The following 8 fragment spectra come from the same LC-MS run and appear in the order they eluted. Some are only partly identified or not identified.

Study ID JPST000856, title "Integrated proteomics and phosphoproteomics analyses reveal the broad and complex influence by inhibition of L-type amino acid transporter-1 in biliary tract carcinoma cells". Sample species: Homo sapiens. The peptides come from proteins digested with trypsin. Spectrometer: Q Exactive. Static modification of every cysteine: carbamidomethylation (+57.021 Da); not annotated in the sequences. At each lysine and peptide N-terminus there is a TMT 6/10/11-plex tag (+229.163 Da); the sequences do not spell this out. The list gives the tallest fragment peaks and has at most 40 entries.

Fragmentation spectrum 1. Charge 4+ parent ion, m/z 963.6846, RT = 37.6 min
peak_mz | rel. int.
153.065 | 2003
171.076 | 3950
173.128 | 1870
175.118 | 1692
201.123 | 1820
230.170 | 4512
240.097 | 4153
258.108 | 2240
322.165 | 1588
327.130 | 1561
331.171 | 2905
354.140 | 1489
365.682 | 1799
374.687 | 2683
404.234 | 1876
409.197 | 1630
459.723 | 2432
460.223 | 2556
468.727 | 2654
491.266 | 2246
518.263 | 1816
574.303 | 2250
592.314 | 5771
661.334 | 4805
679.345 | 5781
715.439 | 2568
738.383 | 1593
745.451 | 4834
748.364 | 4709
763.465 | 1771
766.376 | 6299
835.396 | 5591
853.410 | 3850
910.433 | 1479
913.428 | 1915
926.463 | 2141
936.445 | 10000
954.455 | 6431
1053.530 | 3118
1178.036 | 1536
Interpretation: SSSTSSSTVTSSAGSEQQNQS[Phospho]SSGSESTDKGSSR via the M+1 peak, very low; or SSSTSSSTVTS[Phospho]SAGSEQQNQSSSGSESTDKGSSR via the M+1 peak, very low; or SSSTSSSTVTSS[Phospho]AGSEQQNQSSSGSESTDKGSSR via the M+1 peak, very low; or SSSTSSSTVTSSAGS[Phospho]EQQNQSSSGSESTDKGSSR via the M+1 peak, very low
Interpreted peaks, assuming the first: 173.128: int(TV-CO), 175.118: y1, 201.123: int(TV), 230.170: intact tag, 240.097: int(EQ-H2O), 258.108: int(EQ), 331.171: y3-H2O, 404.234: b2, 491.266: b3, 574.303: b4-H2O, 592.314: b4, 661.334: b5-H2O, 679.345: b5, 738.383: a6, 745.451: y5-H2O, 748.364: b6-H2O, 763.465: y5, 766.376: b6, 835.396: b7-H2O, 853.410: b7, 926.463: a8, 936.445: b8-H2O, 954.455: b8, 1053.530: b9

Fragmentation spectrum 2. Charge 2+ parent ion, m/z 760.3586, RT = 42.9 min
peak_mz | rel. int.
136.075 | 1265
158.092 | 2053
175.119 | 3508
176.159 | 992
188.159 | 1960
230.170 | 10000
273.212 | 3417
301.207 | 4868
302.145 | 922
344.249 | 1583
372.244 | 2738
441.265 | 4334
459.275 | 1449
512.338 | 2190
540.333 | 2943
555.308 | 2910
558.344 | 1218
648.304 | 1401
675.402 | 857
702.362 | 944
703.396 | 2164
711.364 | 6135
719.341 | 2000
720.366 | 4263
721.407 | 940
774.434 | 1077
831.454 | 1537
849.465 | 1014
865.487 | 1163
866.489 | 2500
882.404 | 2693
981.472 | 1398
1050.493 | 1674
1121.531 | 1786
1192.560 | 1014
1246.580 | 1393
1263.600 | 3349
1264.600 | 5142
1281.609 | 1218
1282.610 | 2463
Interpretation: AAS[Phospho]VYAGAGGSGSR, very high
Interpreted peaks: 136.075: imm(Y), 158.092: y1-NH3, 175.119: y1, 230.170: intact tag, 273.212: a1, 301.207: b1, 302.145: y3-NH3, 344.249: a2, 372.244: b2, 441.265: b3-H3PO4, 540.333: b4-H3PO4, 648.304: y8, 703.396: b5-H3PO4, 711.364: precursor-H3PO4++, 719.341: y9, 774.434: b6-H3PO4, 831.454: b7-H3PO4, 882.404: y10, 981.472: y11, 1050.493: y12-H3PO4, 1121.531: y13-H3PO4

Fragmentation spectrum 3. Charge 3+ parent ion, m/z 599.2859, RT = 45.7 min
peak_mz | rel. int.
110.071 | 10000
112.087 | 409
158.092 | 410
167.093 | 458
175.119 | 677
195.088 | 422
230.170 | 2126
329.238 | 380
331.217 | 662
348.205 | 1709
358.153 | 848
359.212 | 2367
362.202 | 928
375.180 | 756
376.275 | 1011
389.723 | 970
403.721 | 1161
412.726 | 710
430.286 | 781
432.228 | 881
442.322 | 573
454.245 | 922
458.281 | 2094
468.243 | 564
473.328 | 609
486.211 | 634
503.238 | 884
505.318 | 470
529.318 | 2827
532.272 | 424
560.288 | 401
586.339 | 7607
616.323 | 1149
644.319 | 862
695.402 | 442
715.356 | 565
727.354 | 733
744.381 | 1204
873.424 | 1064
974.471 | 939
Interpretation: EVAGHTEQLQMS[Phospho]R via the M+1 peak, very high
Interpreted peaks: 110.071: imm(H), 112.087: imm(R-NH3), 158.092: y1-NH3, 167.093: int(GH-CO), 175.119: y1, 195.088: int(GH), 230.170: intact tag, 331.217: a1, 359.212: b1, 362.202: b5++, 375.180: y3-H3PO4, 403.721: b6-H2O++, 412.726: b6++, 430.286: a2, 458.281: b2, 468.243: b7-H2O++, 503.238: y4-H3PO4, 529.318: b3, 532.272: b8-H2O++, 586.339: b4, 616.323: y5-H3PO4, 744.381: y6-H3PO4, 873.424: y7-H3PO4, 974.471: y8-H3PO4

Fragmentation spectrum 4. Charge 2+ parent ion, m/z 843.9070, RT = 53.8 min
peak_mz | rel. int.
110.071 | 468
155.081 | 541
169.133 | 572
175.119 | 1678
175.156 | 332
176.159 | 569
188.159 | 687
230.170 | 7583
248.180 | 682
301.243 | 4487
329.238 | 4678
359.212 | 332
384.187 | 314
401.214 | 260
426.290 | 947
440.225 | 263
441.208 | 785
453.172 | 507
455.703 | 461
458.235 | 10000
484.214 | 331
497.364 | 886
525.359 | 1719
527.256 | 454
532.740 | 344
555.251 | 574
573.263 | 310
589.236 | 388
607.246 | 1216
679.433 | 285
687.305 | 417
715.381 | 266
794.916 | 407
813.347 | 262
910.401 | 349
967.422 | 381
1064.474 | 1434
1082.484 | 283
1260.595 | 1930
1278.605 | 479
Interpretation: VPVPGPGS[Phospho]GGN[Deamidated]GPER, high
Interpreted peaks: 155.081: int(PG), 175.119: y1, 230.170: intact tag, 301.243: a1, 329.238: b1, 384.187: y3-NH3, 401.214: y3, 426.290: b2, 440.225: y4-H2O, 441.208: y4-NH3, 455.703: y10-H3PO4++, 458.235: y4, 484.214: y11-H3PO4++, 497.364: a3, 525.359: b3, 532.740: y12-H3PO4++, 555.251: y5-H2O, 573.263: y5, 679.433: b5, 687.305: y7, 794.916: precursor-H3PO4++, 813.347: y9-H3PO4, 910.401: y10-H3PO4, 967.422: y11-H3PO4, 1064.474: y12-H3PO4, 1260.595: y14-H3PO4

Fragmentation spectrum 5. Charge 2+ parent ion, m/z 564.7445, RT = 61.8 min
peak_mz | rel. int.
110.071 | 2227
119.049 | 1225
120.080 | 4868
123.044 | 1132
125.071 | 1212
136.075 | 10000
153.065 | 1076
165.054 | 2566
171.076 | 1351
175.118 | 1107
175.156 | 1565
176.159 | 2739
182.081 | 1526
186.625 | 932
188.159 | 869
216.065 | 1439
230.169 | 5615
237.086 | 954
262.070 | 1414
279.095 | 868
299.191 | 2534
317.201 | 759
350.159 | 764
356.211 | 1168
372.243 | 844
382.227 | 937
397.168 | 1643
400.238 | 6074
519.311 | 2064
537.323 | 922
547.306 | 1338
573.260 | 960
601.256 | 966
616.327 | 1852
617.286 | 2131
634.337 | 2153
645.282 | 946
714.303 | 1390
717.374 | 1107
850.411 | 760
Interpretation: ST[Phospho]FSTNY, high; or S[Phospho]TFSTNY, very low
Interpreted peaks, assuming the first: 120.080: imm(F), 136.075: imm(Y), 182.081: y1, 230.169: intact tag, 279.095: y2-NH3, 317.201: b1, 397.168: y3, 400.238: b2-H3PO4, 547.306: b3-H3PO4, 617.286: a3, 634.337: b4-H3PO4, 645.282: b3, 714.303: b4-H2O

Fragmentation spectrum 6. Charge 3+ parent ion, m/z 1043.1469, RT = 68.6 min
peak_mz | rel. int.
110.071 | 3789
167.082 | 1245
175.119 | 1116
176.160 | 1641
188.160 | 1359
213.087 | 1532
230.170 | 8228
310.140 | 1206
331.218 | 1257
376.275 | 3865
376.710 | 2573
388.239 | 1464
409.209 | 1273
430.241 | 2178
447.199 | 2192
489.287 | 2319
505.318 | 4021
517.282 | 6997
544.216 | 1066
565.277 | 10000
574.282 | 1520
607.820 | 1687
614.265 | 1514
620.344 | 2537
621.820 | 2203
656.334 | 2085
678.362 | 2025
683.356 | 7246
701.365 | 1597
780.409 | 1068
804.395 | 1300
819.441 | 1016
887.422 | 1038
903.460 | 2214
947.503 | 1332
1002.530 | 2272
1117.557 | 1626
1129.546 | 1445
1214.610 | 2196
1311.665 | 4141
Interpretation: GTTATSAQANST[Phospho]PTSVASVVT[Phospho]SAESPASR via the M+2 peak, very low; or GTTATSAQANS[Phospho]TPTSVASVVT[Phospho]SAESPASR via the M+2 peak, very low; or GTTATSAQANSTPTSVAS[Phospho]VVT[Phospho]SAESPASR via the M+2 peak, very low; or GTTATSAQANSTPTS[Phospho]VASVVT[Phospho]SAESPASR via the M+2 peak, very low
Interpreted peaks, assuming the first: 175.119: y1, 230.170: intact tag, 388.239: b2, 430.241: y4, 489.287: b3, 819.441: b7, 887.422: y9-H3PO4, 947.503: b8

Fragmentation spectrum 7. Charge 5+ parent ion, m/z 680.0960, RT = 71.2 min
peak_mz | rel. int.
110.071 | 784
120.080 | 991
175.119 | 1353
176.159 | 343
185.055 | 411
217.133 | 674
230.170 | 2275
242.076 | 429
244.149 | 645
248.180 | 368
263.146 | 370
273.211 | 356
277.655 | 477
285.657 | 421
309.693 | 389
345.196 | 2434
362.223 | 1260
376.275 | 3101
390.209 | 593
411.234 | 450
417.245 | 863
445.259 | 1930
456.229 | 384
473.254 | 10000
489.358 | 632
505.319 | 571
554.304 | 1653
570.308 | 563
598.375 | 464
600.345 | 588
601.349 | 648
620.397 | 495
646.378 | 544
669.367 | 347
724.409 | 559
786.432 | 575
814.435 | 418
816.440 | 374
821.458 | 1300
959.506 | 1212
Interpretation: DQPPFGDS[Phospho]DDS[Phospho]VEADKSS[Phospho]PGIHLER, very low; or DQPPFGDS[Phospho]DDSVEADKS[Phospho]S[Phospho]PGIHLER, very low; or DQPPFGDSDDS[Phospho]VEADKS[Phospho]S[Phospho]PGIHLER, very low; or DQPPFGDS[Phospho]DDS[Phospho]VEADKS[Phospho]SPGIHLER, very low
Interpreted peaks, assuming the first: 110.071: imm(H), 120.080: imm(F), 175.119: y1, 230.170: intact tag, 277.655: y4++, 345.196: b1, 411.234: y7++, 417.245: y3, 445.259: a2, 456.229: b2-NH3, 473.254: b2, 554.304: y4, 570.308: b3, 724.409: y6, 786.432: a5, 814.435: b5, 821.458: y7

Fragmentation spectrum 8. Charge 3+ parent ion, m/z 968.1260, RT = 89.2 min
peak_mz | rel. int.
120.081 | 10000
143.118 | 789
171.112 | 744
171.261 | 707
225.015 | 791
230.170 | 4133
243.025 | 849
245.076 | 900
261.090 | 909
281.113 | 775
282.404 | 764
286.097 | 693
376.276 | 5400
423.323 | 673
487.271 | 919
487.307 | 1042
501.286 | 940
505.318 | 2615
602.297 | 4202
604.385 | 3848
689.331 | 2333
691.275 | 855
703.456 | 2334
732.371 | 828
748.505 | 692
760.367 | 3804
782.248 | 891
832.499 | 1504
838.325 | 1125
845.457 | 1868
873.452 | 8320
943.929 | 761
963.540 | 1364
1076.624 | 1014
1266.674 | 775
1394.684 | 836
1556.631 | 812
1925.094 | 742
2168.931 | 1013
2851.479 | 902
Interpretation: EQN[Deamidated]S[Phospho]ALPTSSQDEELMEVVEK, high
Interpreted peaks: 230.170: intact tag, 376.276: y1, 487.271: b2, 487.307: y2-H2O, 505.318: y2, 602.297: b3, 604.385: y3, 703.456: y4, 832.499: y5, 963.540: y6, 1076.624: y7